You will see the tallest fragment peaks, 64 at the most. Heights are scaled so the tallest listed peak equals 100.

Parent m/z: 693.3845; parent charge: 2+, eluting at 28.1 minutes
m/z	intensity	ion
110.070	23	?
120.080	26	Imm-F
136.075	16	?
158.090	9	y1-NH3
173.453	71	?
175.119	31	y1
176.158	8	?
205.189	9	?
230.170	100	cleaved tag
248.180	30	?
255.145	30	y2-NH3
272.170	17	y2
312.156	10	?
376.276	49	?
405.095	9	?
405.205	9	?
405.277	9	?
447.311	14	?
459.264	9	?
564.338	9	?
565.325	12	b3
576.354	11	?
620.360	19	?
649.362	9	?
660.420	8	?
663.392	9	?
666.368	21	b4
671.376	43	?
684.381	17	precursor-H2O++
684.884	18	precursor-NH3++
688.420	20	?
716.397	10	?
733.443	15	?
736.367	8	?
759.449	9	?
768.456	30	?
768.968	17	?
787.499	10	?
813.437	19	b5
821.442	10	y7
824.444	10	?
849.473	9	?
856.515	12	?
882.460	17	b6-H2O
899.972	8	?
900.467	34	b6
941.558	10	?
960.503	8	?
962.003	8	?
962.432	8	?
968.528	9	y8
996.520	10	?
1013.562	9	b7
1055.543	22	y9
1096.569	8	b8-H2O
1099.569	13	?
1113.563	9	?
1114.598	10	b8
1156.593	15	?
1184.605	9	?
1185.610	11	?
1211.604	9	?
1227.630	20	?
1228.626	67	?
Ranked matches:
* (tmt)-TSFTFSITPR [99%]
PTMs: a TMT 6/10/11-plex tag on the N-terminus; Bonds covered: 9 of 9; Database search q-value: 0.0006; Observed mass: 1384.754 Da; Residues whose order the peaks leave open: none

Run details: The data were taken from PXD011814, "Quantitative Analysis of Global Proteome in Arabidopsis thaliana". Sample source (organism): Arabidopsis thaliana. Liquid nitrogen grinding, urea lysis, TCA precipitation, trypsin digestion, TMT 6-plex labelling, high pH RP-HPLC into 18 fractions, nanoLC-MS/MS on Q Exactive with EASY-nLC 1000. Sample conditions: material: seedling. The proteins underwent trypsin digestion. Spectra were recorded on Q Exactive using HCD fragmentation.